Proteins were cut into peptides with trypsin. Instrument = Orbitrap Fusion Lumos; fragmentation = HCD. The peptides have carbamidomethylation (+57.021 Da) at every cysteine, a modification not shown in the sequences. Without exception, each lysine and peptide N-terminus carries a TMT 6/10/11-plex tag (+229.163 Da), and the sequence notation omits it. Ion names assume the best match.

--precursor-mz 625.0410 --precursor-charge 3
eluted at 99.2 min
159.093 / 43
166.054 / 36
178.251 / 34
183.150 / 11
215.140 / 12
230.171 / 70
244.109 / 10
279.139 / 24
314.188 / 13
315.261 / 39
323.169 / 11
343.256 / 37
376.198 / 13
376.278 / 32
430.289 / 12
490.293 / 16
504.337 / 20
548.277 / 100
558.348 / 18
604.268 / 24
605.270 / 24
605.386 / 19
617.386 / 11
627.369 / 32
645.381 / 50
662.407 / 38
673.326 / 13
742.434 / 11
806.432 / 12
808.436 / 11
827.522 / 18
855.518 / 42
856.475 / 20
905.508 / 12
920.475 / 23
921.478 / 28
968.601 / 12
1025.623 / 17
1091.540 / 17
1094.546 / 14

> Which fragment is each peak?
[(159.093, "immonium W"), (230.171, "tag ion"), (244.109, "int. GW"), (315.261, "a1"), (343.256, "b1"), (376.278, "y1"), (430.289, "b2"), (504.337, "y2"), (558.348, "b3"), (605.386, "y3"), (617.386, "a4"), (627.369, "b4-H2O"), (645.381, "b4"), (662.407, "y4"), (742.434, "b5"), (827.522, "a6"), (855.518, "b6"), (905.508, "y6"), (968.601, "b7"), (1025.623, "b8")]

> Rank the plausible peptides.
ISQSPILGWGTQK
Assignment confidence: confident, 99%
Close rivals: none close

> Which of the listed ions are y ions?
y1, y2, y3, y4 and y6.

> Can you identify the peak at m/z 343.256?
The peak at m/z 343.256 is b1: the first residue (I), charge 1+.